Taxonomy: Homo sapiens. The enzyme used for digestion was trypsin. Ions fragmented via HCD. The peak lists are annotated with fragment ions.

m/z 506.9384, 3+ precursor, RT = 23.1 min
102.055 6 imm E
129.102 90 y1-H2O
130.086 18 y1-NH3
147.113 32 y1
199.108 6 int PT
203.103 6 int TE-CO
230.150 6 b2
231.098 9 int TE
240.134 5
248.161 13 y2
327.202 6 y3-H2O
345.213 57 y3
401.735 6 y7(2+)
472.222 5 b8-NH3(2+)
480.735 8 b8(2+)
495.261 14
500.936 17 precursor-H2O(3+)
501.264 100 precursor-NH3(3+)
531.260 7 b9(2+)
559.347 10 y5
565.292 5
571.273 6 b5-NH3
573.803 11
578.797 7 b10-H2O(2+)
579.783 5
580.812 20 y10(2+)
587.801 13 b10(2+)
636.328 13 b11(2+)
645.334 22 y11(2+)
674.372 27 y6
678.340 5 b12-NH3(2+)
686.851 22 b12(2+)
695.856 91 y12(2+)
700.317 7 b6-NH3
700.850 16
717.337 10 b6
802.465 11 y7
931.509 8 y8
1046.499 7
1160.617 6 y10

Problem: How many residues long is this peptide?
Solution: 13 residues in total.

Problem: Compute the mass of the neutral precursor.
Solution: Applying (m/z − 1.00728) × 3 yields 1517.793 Da.

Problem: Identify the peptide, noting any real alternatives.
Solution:
1. KTETQEKN(deam)TLPTK, 99%